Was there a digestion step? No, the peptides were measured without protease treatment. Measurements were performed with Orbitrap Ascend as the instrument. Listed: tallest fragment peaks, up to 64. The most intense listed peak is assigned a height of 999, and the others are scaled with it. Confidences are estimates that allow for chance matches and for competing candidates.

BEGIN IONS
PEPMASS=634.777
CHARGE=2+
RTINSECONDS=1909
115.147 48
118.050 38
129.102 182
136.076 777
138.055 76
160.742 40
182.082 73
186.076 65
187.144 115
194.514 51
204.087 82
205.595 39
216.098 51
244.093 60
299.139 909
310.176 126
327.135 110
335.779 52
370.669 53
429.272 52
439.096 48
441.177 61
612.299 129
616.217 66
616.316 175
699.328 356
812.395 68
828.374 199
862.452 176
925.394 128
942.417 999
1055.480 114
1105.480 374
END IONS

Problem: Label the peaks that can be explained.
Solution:
  136.076 immonium Y
  182.082 y1
  216.098 SQ internal
  244.093 NE internal
  299.139 a2
  310.176 y2
  327.135 b2
  441.177 b3
  612.299 y5
  699.328 y6
  828.374 y7
  925.394 y8-NH3
  942.417 y8
  1105.480 y9

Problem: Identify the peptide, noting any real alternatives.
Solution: YYNESSSQKY (confident)